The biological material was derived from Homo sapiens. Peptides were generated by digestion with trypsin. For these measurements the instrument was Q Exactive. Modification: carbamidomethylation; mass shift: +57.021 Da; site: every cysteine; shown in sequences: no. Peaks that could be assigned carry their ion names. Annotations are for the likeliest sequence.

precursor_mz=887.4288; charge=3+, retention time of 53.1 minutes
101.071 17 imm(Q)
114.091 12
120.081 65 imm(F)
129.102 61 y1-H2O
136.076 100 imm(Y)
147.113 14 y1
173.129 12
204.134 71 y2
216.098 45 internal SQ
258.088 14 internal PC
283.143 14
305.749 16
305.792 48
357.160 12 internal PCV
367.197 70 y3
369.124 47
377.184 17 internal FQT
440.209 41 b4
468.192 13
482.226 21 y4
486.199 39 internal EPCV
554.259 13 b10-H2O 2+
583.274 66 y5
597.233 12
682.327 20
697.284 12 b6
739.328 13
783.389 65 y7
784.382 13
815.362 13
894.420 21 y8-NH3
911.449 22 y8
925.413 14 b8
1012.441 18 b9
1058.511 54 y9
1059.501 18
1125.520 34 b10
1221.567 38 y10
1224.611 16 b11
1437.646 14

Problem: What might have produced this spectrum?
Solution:
#1 (-17.03)-QAKEPCVESLVSQYFQTVTDYGK: fairly high, 90%

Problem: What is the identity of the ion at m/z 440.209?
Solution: m/z 440.209 is assigned as b4, that is, the first 4 residues (QAKE), charge 1+.